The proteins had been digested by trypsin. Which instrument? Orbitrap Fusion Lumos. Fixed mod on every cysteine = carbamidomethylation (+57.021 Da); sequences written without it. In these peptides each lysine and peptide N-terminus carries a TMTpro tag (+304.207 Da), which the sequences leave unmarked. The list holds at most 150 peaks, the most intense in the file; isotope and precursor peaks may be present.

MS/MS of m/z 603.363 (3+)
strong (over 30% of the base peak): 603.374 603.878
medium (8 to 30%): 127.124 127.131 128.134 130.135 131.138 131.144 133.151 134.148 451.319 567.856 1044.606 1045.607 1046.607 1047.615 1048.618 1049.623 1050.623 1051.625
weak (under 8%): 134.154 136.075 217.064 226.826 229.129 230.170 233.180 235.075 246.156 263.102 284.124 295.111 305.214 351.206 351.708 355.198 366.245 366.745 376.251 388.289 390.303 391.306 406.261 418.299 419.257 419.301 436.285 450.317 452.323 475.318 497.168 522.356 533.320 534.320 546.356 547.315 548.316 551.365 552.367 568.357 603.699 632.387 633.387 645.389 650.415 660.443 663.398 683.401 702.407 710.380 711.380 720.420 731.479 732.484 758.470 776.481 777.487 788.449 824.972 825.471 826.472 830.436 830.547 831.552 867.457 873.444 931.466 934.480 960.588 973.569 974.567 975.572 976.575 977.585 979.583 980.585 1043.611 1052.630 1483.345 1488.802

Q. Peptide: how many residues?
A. Residue count: 12.

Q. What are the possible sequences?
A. AVSTLPADVQAK
Assignment confidence: 99%
Also possible: none in contention

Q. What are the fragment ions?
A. 127.124 = reporter ion, 127.131 = reporter ion, 128.134 = reporter ion, 130.135 = reporter ion, 131.138 = reporter ion, 131.144 = reporter ion, 133.151 = reporter ion, 134.148 = reporter ion, 134.154 = reporter ion, 305.214 = cleaved tag, 376.251 = b1, 451.319 = y1, 452.323 = y1 iso1, 475.318 = b2, 522.356 = y2, 633.387 = y3-NH3, 645.389 = b4-H2O, 650.415 = y3, 663.398 = b4, 758.470 = b5-H2O, 776.481 = b5, 777.487 = b5 iso1